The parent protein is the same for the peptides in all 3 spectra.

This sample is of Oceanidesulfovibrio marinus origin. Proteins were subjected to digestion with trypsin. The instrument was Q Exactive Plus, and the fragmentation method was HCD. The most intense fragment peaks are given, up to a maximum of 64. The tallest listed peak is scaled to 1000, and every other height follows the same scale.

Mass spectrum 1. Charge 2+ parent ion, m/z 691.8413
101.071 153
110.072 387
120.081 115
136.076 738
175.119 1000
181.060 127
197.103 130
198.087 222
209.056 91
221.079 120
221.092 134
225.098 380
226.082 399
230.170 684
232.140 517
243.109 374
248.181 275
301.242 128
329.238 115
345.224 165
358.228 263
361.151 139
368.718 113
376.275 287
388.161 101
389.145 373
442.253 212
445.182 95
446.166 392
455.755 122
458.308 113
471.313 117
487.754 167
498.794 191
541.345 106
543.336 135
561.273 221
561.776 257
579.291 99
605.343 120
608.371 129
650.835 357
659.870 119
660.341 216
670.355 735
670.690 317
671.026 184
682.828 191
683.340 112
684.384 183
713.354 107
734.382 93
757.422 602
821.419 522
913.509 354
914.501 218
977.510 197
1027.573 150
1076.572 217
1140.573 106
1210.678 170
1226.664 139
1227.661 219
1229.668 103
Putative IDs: {"QNYGVSEM(+15.99)LIGR": "99%"}
Matched peaks:
101.071 153 a1
110.072 387 none
120.081 115 none
136.076 738 imm(Y)
175.119 1000 y1
181.060 127 none
197.103 130 none
198.087 222 none
209.056 91 none
221.079 120 none
221.092 134 internal-YG
225.098 380 b2-H2O
226.082 399 b2-NH3
230.170 684 none
232.140 517 y2
243.109 374 b2
248.181 275 none
301.242 128 none
329.238 115 none
345.224 165 y3
358.228 263 none
361.151 139 none
368.718 113 none
376.275 287 none
388.161 101 b3-H2O
389.145 373 b3-NH3
442.253 212 none
445.182 95 b4-H2O
446.166 392 b4-NH3
455.755 122 none
458.308 113 y4
471.313 117 none
487.754 167 none
498.794 191 none
541.345 106 y5-CH4SO
543.336 135 none
561.273 221 none
561.776 257 none
579.291 99 none
605.343 120 y5
608.371 129 none
650.835 357 none
659.870 119 none
660.341 216 none
670.355 735 none
670.690 317 none
671.026 184 none
682.828 191 none
683.340 112 none
684.384 183 none
713.354 107 none
734.382 93 y6
757.422 602 y7-CH4SO
821.419 522 y7
913.509 354 y9-CH4SO
914.501 218 none
977.510 197 y9
1027.573 150 none
1076.572 217 y10-CH4SO
1140.573 106 y10
1210.678 170 none
1226.664 139 none
1227.661 219 none
1229.668 103 none

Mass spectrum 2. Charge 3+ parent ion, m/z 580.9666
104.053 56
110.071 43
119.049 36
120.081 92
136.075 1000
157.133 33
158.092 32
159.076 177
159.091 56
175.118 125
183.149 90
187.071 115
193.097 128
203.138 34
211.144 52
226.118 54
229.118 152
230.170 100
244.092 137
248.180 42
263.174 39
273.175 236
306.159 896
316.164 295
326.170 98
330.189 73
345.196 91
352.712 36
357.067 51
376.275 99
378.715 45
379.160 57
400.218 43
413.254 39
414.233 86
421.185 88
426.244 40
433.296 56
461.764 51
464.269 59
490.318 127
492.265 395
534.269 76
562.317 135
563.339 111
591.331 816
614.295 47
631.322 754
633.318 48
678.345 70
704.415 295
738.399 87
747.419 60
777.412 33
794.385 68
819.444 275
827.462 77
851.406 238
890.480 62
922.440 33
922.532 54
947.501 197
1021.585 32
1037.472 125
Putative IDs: {"(+229.16)-DFVIN(+0.98)AGYPLDMR": "99%"}
Matched peaks:
104.053 56 imm(M)
110.071 43 none
119.049 36 none
120.081 92 imm(F)
136.075 1000 imm(Y)
157.133 33 none
158.092 32 y1-NH3
159.076 177 internal-N(+0.98)A-CO
159.091 56 none
175.118 125 y1
183.149 90 internal-PL-CO
187.071 115 internal-N(+0.98)A
193.097 128 none
203.138 34 none
211.144 52 internal-PL
226.118 54 none
229.118 152 internal-IN(+0.98)
230.170 100 cleaved tag
244.092 137 internal-N(+0.98)AG
248.180 42 none
263.174 39 none
273.175 236 none
306.159 896 y2
316.164 295 y5^2
326.170 98 internal-PLD
330.189 73 none
345.196 91 b1
352.712 36 none
357.067 51 none
376.275 99 none
378.715 45 none
379.160 57 none
400.218 43 none
413.254 39 none
414.233 86 none
421.185 88 y3
426.244 40 none
433.296 56 none
461.764 51 none
464.269 59 a2
490.318 127 none
492.265 395 b2
534.269 76 y4
562.317 135 none
563.339 111 a3
591.331 816 b3
614.295 47 y5-NH3
631.322 754 y5
633.318 48 none
678.345 70 none
704.415 295 b4
738.399 87 none
747.419 60 none
777.412 33 none
794.385 68 y6
819.444 275 b5
827.462 77 none
851.406 238 y7
890.480 62 b6
922.440 33 y8
922.532 54 none
947.501 197 b7
1021.585 32 none
1037.472 125 y9

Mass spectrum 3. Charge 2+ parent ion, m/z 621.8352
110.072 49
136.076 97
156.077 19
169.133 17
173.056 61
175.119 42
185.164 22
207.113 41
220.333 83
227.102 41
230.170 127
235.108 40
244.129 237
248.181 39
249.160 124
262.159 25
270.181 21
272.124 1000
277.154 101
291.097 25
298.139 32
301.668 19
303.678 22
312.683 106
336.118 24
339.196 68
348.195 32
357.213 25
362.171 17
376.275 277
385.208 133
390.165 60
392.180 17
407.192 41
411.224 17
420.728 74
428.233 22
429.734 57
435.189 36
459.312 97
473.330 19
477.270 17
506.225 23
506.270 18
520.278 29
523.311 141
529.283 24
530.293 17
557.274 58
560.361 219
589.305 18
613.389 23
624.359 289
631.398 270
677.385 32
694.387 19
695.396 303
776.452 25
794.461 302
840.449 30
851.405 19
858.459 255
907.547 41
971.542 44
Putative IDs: {"DGVIYATM(+15.99)K(+229.16)": "99%"}
Matched peaks:
110.072 49 none
136.076 97 imm(Y)
156.077 19 none
169.133 17 none
173.056 61 b2
175.119 42 none
185.164 22 none
207.113 41 internal-YA-CO
220.333 83 none
227.102 41 none
230.170 127 cleaved tag
235.108 40 internal-YA
244.129 237 a3
248.181 39 none
249.160 124 internal-IY-CO
262.159 25 none
270.181 21 internal-GVI
272.124 1000 b3
277.154 101 internal-IY
291.097 25 none
298.139 32 none
301.668 19 none
303.678 22 none
312.683 106 none
336.118 24 none
339.196 68 y4-H2O^2
348.195 32 none
357.213 25 a4
362.171 17 none
376.275 277 y1
385.208 133 b4
390.165 60 none
392.180 17 none
407.192 41 none
411.224 17 none
420.728 74 y5-H2O^2
428.233 22 none
429.734 57 y5^2
435.189 36 none
459.312 97 y2-CH4SO
473.330 19 none
477.270 17 y6-H2O^2
506.225 23 none
506.270 18 none
520.278 29 none
523.311 141 y2
529.283 24 none
530.293 17 none
557.274 58 none
560.361 219 y3-CH4SO
589.305 18 none
613.389 23 none
624.359 289 y3
631.398 270 y4-CH4SO
677.385 32 y4-H2O
694.387 19 none
695.396 303 y4
776.452 25 none
794.461 302 y5-CH4SO
840.449 30 y5-H2O
851.405 19 none
858.459 255 y5
907.547 41 y6-CH4SO
971.542 44 y6

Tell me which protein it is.
sulfate adenylyltransferase (sat, A0A6P1ZKR7).

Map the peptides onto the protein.
DGVIYATMK (106-114), DFVINAGYPLDMR (265-277), QNYGVSEMLIGR (292-303).

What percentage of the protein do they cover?
34 of the 428 residues, or 8%.